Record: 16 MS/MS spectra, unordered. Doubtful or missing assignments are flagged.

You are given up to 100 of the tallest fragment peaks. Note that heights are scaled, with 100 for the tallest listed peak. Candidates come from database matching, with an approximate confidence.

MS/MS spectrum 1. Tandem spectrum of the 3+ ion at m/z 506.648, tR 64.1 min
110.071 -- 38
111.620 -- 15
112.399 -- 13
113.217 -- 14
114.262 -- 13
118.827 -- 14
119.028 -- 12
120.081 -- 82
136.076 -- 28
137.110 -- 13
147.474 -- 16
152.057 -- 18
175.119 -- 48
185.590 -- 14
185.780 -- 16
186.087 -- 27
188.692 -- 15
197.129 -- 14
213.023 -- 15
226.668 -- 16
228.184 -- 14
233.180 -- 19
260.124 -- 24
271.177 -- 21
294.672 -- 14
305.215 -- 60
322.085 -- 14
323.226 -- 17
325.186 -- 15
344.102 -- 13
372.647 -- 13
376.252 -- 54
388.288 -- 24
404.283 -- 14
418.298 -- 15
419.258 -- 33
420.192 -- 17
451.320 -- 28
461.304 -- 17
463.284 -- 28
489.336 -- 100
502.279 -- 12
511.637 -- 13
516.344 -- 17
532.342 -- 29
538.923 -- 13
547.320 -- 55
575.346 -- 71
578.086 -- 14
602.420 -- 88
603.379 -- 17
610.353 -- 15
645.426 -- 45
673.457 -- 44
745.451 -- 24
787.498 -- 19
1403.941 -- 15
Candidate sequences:
* [TMTpro]-ALLANALTSALR: highly likely, 90%
Mods: a TMTpro tag on the N-terminus | Intensity explained: 35% | Backbone bonds with an ion: 7 of 11 | Protein match: Transmembrane protein 33 (TMEM33, P57088) | Order not shown by the fragments: A6-L7, T8-L11
Fragment ions:
y(1): 175.12
int. TSA: 260.12
y(2)-NH3: 271.18
whole tag: 305.22
b(1): 376.25
b(2): 489.34
y(5): 547.32
b(3): 602.42
b(4): 673.46
b(5): 787.50

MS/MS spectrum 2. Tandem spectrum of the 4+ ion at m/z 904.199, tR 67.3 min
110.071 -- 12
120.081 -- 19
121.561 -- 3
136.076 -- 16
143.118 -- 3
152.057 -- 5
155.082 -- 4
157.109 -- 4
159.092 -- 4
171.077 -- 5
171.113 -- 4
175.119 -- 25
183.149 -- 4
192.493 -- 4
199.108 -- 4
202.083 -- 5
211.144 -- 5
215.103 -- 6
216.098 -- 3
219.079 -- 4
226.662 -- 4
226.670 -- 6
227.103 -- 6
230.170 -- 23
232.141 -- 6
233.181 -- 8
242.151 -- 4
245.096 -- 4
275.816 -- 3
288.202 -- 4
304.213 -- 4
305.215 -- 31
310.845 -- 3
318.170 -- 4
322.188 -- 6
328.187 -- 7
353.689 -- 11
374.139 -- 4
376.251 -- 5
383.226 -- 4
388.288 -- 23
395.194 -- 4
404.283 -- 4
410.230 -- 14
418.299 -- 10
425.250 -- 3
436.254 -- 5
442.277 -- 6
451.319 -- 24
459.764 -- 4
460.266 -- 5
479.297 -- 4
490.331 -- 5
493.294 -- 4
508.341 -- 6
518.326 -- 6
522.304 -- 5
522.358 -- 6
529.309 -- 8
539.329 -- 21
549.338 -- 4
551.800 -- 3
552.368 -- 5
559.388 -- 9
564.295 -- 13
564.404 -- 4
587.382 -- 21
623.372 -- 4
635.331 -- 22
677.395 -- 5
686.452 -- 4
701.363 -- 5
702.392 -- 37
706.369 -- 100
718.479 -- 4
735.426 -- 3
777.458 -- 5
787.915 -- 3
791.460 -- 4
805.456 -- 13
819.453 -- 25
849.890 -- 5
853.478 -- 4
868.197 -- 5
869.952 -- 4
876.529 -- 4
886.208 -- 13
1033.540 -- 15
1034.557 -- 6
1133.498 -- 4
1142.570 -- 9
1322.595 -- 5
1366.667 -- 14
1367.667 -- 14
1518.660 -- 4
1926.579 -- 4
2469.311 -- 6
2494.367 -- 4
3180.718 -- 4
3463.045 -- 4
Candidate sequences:
* [TMTpro]-ENSALK[TMTpro]ECLTAYYNDPAFYEECK[TMTpro]: about even, 55%
Fragment ions:
imm. F: 120.08
imm. Y: 136.08
whole tag: 305.22
y(1): 451.32
b(3): 635.33
b(4): 706.37
a(5): 791.46
b(5): 819.45

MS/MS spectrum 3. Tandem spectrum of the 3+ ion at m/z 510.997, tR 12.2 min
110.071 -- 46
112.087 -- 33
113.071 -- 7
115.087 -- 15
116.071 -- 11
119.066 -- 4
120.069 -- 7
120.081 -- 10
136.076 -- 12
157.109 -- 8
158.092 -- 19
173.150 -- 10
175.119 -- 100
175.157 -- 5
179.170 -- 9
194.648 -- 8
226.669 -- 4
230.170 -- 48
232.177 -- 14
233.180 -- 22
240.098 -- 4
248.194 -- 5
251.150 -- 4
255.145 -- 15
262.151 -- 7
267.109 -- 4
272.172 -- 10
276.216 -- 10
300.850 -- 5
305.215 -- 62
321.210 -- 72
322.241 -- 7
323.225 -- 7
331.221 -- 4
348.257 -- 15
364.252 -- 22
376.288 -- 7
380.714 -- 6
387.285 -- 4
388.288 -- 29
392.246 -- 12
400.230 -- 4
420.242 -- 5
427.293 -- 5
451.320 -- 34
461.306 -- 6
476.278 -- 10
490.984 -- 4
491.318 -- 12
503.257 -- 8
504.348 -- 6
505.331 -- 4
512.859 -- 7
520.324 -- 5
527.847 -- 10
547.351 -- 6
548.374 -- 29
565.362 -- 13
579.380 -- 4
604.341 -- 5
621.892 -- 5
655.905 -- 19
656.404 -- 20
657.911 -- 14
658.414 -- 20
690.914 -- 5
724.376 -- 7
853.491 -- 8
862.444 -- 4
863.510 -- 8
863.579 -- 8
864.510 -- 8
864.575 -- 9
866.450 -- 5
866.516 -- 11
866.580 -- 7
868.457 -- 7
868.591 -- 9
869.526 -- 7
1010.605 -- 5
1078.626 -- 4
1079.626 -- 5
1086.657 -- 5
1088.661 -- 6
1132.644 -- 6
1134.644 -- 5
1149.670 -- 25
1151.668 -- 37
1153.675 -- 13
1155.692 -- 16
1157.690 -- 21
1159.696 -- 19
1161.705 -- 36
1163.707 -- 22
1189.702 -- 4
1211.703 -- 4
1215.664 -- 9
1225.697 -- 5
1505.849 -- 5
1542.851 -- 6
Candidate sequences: unidentified

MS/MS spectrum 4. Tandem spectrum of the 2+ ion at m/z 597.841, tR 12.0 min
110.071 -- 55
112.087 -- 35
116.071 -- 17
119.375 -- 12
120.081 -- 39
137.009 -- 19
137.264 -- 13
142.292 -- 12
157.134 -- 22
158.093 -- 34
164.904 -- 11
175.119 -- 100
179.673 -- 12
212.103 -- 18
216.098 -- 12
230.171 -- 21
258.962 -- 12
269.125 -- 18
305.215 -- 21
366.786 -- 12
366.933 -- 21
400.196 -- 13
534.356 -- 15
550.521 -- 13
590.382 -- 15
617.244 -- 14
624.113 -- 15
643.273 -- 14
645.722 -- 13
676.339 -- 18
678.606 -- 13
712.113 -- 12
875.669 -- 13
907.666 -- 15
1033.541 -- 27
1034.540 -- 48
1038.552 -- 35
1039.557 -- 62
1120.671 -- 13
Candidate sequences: unassigned

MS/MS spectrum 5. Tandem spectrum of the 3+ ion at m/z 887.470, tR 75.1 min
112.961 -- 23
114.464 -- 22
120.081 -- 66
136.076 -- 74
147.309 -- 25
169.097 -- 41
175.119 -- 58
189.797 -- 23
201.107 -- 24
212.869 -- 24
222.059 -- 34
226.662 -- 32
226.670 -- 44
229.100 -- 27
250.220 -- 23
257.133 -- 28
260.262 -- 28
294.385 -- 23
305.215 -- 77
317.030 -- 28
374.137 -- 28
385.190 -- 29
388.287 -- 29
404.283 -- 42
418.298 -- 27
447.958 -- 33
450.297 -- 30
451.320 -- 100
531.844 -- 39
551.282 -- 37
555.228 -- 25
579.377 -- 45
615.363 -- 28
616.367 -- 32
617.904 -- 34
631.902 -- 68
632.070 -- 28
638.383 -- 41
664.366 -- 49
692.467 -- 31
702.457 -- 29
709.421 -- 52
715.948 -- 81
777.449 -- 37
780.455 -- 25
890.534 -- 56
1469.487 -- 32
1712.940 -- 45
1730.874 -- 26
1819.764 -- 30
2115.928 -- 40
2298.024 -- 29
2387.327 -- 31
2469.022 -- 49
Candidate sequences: unknown

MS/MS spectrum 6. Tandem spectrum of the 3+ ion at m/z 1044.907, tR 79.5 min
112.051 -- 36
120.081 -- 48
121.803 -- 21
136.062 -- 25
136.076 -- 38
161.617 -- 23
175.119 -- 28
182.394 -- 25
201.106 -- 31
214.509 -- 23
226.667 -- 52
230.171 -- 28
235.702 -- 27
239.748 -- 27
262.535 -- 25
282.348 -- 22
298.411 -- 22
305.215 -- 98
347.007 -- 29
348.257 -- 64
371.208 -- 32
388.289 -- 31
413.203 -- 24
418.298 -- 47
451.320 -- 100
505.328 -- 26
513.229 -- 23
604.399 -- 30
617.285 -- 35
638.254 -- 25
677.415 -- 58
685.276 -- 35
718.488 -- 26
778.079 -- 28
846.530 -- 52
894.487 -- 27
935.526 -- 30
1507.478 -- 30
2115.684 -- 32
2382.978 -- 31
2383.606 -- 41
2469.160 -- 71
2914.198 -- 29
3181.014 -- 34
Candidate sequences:
* [TMTpro]-LSVLEEEQLPPGFPSIDMGPQLK[TMTpro]: about even, 55%
Fragment ions:
imm. F: 120.08
whole tag: 305.22
int. PSID: 413.20
b(1): 418.30
y(1): 451.32
b(2): 505.33
b(3): 604.40
b(5): 846.53
y(14)(2+): 894.49

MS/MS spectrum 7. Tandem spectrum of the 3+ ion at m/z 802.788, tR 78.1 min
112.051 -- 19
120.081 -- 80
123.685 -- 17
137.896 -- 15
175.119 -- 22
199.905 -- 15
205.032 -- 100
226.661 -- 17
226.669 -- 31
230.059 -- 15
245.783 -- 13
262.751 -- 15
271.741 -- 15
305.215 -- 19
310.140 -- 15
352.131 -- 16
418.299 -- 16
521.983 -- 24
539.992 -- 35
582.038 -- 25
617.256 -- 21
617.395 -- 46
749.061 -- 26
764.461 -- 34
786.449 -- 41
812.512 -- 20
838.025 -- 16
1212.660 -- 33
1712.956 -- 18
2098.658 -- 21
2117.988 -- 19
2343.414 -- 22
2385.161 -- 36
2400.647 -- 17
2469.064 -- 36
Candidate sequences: unidentified

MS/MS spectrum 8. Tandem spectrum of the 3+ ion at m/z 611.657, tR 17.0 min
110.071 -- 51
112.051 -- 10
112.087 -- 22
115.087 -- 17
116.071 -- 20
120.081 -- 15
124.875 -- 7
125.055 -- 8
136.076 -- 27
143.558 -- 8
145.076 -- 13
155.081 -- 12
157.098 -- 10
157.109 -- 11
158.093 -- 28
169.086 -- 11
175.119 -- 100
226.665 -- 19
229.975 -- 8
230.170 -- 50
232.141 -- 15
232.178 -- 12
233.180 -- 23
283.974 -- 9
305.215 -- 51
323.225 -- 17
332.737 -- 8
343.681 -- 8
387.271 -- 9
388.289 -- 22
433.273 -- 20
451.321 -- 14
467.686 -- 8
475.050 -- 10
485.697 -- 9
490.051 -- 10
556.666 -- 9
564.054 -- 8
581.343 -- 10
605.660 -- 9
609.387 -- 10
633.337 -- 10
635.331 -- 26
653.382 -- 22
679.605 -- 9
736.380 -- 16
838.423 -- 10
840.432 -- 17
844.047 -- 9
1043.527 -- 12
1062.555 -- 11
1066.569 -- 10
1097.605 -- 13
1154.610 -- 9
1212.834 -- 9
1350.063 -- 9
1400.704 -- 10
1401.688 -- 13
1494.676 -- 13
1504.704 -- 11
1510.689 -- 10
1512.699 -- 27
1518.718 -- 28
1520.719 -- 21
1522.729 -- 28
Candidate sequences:
* [TMTpro]-QSDTMTEK[TMTpro]ER: less likely, 30%
Fragment ions:
imm. R-NH3: 112.09
y(1)-H2O: 157.11
y(1)-NH3: 158.09
y(1): 175.12
whole tag: 305.22
b(1): 433.27
parent-H2O(3+): 605.66
b(3): 635.33
b(4): 736.38
y(6): 1097.61
y(9): 1400.70

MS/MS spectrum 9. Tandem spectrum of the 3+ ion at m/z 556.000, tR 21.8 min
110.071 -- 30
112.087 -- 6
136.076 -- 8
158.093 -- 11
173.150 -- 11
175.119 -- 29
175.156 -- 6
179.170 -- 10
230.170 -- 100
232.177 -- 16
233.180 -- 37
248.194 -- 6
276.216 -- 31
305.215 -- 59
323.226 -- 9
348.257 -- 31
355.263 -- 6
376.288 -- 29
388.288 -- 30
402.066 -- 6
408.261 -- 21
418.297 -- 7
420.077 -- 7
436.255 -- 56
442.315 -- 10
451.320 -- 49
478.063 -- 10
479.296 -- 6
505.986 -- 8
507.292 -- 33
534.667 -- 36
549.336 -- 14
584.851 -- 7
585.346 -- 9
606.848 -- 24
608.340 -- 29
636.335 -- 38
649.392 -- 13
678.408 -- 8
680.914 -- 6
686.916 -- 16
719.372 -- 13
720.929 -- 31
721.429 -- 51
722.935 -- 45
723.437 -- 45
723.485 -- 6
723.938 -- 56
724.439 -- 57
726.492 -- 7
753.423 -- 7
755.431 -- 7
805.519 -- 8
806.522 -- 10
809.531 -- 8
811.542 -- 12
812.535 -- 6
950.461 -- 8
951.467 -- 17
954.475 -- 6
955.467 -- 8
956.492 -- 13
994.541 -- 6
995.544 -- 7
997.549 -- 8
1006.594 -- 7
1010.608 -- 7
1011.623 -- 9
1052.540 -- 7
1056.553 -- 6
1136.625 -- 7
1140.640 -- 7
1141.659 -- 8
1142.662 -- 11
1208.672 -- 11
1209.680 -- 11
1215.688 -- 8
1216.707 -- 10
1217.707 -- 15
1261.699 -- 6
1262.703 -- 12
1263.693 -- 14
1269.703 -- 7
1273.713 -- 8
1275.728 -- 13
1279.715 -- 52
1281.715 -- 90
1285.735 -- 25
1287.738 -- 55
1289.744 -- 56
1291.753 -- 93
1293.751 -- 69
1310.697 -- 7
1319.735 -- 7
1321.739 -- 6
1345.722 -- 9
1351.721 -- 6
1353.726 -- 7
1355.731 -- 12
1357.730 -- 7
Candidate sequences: no confident match

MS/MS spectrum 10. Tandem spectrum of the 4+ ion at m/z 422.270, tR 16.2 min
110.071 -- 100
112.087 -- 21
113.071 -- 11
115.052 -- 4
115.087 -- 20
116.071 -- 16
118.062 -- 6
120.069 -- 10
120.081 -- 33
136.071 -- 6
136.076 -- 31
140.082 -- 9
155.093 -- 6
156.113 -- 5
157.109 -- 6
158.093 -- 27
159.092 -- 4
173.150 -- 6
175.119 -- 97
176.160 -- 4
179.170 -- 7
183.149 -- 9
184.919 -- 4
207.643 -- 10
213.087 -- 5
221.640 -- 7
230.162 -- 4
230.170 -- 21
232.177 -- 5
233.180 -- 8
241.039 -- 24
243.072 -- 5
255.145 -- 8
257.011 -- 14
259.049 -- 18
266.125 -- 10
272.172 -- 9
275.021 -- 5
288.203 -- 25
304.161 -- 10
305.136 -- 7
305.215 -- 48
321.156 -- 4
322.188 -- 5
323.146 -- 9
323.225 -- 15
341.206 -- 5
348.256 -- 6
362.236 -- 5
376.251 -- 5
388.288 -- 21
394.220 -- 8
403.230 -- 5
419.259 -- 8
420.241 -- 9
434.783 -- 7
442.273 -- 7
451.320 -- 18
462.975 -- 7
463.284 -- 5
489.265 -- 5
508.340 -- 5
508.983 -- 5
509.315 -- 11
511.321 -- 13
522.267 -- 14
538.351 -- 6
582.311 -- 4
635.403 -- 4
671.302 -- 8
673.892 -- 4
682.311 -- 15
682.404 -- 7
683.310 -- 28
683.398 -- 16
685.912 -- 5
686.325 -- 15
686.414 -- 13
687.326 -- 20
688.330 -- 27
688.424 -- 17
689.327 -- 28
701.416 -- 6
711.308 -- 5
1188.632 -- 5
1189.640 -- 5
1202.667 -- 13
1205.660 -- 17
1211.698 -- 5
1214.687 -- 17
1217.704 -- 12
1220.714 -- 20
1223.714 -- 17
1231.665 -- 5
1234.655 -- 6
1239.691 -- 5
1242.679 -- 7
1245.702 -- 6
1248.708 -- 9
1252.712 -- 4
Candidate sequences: not identified

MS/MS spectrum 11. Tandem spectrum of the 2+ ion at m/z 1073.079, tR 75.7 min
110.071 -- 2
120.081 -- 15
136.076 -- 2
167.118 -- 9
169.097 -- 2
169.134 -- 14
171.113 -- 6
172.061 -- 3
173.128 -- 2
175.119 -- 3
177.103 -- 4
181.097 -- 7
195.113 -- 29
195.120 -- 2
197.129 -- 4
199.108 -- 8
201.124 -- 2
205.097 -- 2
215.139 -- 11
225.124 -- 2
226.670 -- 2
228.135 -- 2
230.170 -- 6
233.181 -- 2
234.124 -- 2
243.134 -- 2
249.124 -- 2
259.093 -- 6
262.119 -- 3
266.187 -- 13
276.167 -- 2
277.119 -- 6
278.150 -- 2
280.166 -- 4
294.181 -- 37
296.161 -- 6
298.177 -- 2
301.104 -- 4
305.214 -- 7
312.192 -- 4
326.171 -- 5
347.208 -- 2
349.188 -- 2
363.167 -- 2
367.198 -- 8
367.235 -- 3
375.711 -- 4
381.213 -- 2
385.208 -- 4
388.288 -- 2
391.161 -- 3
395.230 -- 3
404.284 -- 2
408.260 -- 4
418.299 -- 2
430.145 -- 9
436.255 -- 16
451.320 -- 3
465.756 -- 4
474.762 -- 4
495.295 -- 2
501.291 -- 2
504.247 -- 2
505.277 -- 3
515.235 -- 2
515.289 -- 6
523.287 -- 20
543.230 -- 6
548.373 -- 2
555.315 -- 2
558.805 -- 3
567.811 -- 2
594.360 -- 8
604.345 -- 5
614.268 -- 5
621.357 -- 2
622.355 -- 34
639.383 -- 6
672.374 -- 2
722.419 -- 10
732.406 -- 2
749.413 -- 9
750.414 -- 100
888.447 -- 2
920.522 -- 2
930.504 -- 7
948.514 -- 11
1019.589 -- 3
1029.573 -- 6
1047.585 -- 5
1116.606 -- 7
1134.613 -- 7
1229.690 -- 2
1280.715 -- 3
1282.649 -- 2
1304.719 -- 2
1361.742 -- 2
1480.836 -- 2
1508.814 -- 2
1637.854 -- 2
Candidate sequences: no confident match

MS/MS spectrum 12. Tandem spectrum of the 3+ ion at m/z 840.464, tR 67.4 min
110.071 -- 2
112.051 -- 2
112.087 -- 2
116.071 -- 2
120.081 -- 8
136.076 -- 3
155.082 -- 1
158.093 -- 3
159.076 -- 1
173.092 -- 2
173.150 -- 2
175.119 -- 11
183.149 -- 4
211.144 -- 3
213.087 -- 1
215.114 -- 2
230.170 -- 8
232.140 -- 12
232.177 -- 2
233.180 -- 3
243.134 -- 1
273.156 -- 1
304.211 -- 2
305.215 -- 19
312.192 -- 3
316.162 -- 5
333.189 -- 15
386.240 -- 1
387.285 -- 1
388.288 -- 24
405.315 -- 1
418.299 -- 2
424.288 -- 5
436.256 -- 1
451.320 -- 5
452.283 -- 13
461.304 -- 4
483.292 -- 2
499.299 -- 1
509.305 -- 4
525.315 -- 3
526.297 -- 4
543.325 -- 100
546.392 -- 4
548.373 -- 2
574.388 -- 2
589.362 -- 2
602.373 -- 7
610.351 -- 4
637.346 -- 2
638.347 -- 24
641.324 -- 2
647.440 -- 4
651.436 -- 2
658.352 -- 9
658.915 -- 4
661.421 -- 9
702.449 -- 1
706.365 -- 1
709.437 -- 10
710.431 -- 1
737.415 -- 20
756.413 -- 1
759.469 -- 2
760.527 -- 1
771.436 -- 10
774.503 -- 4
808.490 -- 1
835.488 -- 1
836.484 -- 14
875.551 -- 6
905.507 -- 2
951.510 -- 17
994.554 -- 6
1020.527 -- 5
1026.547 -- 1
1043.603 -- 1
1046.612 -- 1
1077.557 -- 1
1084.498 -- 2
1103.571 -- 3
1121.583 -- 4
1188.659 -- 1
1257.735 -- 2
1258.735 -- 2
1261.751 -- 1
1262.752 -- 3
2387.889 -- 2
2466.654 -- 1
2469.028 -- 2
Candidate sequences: unassigned

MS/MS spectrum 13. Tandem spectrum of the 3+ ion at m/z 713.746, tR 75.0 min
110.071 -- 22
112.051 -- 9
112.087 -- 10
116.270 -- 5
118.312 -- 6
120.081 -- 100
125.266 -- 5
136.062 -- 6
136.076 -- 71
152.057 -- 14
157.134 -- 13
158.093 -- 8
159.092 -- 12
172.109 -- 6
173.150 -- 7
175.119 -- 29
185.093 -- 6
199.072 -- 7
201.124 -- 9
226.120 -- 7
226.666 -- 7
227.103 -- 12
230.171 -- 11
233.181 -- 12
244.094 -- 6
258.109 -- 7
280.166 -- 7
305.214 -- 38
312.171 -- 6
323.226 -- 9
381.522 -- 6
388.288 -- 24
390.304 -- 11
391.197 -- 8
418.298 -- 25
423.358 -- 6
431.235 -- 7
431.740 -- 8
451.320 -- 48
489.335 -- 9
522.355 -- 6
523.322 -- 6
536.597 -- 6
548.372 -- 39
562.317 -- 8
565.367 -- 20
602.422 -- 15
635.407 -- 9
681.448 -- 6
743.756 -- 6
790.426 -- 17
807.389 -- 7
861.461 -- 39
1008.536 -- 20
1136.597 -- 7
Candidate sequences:
* [TMTpro]-QELDAFLAQALSPK[TMTpro]: highly likely, 90%
Mods: a TMTpro tag on the N-terminus and a TMTpro tag on K14 | Intensity explained: 38% | Backbone bonds with an ion: 7 of 13 | Protein match: Constitutive coactivator of PPAR-gamma-like protein 1 (FAM120A, Q9NZB2) | Order not shown by the fragments: Q1-E2, L3-D4, L7-L11
Fragment ions:
imm. F: 120.08
whole tag: 305.21
y(1): 451.32
y(2): 548.37
b(2): 562.32
y(3): 635.41
b(4): 790.43
b(5): 861.46
b(6): 1008.54

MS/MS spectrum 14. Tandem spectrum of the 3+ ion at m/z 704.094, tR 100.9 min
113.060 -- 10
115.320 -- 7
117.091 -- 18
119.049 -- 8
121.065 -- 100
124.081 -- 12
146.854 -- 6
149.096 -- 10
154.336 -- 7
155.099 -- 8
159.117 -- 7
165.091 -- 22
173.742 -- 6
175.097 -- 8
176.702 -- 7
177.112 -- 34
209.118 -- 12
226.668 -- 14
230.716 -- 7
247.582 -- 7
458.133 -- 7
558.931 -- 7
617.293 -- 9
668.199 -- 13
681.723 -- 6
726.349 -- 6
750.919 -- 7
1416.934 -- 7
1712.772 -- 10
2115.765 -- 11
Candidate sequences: no peptide assigned

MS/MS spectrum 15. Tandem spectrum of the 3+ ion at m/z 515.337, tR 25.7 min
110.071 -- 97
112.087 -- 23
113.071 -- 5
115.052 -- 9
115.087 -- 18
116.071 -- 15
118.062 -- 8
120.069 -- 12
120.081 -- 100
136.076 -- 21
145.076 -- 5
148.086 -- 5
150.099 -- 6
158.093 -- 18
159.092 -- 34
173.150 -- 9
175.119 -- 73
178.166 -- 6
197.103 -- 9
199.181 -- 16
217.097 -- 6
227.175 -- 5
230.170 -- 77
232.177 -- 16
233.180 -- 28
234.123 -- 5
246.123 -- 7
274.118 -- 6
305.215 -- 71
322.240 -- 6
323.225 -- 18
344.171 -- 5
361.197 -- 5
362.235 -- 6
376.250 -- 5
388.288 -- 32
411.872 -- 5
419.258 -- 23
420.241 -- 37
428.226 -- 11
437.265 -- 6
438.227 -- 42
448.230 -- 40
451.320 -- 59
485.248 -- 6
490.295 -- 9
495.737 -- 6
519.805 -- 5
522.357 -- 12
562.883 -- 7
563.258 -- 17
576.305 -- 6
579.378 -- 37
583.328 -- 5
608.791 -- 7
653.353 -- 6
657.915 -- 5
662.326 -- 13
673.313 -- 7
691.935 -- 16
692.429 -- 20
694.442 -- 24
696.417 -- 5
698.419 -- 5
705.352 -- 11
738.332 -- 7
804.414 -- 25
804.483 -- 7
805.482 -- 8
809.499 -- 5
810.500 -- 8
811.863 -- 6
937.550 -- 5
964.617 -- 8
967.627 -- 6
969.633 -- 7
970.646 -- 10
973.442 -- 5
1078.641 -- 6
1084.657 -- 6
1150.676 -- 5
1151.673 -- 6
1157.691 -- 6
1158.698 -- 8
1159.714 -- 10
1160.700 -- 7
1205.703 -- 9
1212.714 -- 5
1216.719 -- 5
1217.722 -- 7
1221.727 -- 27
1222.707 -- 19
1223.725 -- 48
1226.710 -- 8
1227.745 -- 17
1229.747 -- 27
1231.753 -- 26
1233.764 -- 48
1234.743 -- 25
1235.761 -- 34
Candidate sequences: no confident match

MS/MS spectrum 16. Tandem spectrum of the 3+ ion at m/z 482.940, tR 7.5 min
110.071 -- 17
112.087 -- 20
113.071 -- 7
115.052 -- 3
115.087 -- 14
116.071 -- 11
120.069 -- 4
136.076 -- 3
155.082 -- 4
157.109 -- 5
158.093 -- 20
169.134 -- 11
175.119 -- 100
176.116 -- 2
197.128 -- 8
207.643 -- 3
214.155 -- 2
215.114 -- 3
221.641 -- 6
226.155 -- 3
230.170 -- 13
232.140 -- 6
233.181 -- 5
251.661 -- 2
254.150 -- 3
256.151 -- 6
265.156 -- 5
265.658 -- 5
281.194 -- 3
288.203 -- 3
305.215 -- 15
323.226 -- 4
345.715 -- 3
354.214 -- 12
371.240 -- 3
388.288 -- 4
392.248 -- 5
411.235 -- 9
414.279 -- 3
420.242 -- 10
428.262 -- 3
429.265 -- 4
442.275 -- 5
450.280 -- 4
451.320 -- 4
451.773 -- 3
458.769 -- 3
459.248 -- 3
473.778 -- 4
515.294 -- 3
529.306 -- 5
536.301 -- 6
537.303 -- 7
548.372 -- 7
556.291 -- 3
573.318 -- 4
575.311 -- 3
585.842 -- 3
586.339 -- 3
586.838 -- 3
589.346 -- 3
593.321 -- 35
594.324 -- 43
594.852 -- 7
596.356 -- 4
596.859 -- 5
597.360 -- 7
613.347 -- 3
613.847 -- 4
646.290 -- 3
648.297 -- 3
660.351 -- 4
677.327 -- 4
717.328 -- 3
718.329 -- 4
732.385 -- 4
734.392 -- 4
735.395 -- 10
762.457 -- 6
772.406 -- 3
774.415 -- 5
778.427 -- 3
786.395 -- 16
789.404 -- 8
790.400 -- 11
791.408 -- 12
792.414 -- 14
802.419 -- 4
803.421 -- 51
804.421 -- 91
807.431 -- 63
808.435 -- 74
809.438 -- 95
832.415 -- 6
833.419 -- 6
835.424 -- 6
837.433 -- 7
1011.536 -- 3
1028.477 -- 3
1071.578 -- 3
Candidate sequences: unassigned

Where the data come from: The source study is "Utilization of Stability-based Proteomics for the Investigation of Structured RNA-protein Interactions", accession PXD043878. The sample was sourced from Homo sapiens. Recorded for this sample: strain: LNCaP; material: nuclear lysate. Proteolysis was carried out with trypsin. Recorded with HCD fragmentation (instrument: Orbitrap Exploris 480).